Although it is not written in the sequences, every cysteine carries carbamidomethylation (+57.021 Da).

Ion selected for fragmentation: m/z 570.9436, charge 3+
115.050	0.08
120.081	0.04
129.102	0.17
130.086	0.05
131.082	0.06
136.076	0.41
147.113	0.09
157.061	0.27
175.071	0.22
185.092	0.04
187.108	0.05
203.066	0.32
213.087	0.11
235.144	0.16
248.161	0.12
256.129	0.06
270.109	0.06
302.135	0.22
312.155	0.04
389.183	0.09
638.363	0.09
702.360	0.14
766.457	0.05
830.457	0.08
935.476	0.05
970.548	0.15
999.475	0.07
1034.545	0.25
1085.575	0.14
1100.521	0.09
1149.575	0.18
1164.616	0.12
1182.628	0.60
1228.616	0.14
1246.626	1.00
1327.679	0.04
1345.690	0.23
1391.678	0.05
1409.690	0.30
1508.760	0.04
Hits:
- SDVYPDGFKGHM[+15.9949]LTK, firm
Molecular formula: C76H115N19O24S
Share of listed intensity explained: 82%
Bond coverage: 9 of 14
Protein: Propionyl-CoA carboxylase alpha chain, mitochondrial (PCCA, P05165)
Residues: 505-519
Order taken from the database: S1-D2, G7-F8, G10-L13
Fragment matches: 120.081 imm F; 129.102 y(1)-18; 130.086 y(1)-17; 136.076 imm Y; 147.113 y(1); 175.071 a(2); 185.092 internal PD-28; 203.066 b(2); 213.087 internal PD; 248.161 y(2); 270.109 internal PDG; 302.135 b(3); 638.363 y(6)-64; 702.360 y(6); 766.457 y(7)-64; 830.457 y(7); 970.548 y(9)-64; 1034.545 y(9); 1085.575 y(10)-64; 1149.575 y(10); 1182.628 y(11)-64; 1228.616 y(11)-18; 1246.626 y(11); 1345.690 y(12)-64; 1391.678 y(12)-18; 1409.690 y(12); 1508.760 y(13)

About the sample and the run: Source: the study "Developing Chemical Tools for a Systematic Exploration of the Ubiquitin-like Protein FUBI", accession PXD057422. The material is from Homo sapiens. Sample conditions: strain: HEK293T; material: cell lysate pulldown; extract: neutravidin affinity pulldown. Protease: trypsin. The instrument was Orbitrap Exploris 480. Fragment peaks have been charge-reduced to 1+ wherever their charge could be determined.